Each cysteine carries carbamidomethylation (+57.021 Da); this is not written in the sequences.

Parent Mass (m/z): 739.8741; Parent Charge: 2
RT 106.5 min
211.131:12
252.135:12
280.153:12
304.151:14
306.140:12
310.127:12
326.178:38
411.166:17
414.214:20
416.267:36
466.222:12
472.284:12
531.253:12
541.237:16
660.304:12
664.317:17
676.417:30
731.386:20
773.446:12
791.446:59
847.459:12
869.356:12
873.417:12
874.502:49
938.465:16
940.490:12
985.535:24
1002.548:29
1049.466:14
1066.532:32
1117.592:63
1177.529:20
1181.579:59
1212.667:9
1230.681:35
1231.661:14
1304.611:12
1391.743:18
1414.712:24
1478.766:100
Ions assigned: 416.27 -> y(3)+; 676.42 -> y(5)+; 791.45 -> y(6)+; 938.47 -> y(7)+; 1002.55 -> y(8)-CH4SO+; 1066.53 -> y(8)+; 1181.58 -> y(9)+; 1304.61 -> b(11)+
Potential peptides:
* SPLDQM[+15.9949]DFILQR, probability 99%
Molecular formula: C64H103N17O21S
Matched intensity: 29%
Backbone bonds with an ion: 7 of 11
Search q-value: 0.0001
Precursor neutral mass: 1477.734 Da
Residues the ladder does not order: S1-L3, F8-I9, L10-Q11

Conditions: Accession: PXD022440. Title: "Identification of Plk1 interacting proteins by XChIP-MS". Biological source: Xenopus laevis. Sample conditions: material: chromatin immunoprecipitate from sperm nuclei replicated in egg extract; extract: formaldehyde cross-linked chromatin immunoprecipitation, in-gel tryptic digest. Protein cleavage by trypsin. The mass spectrometer was TripleTOF 4600.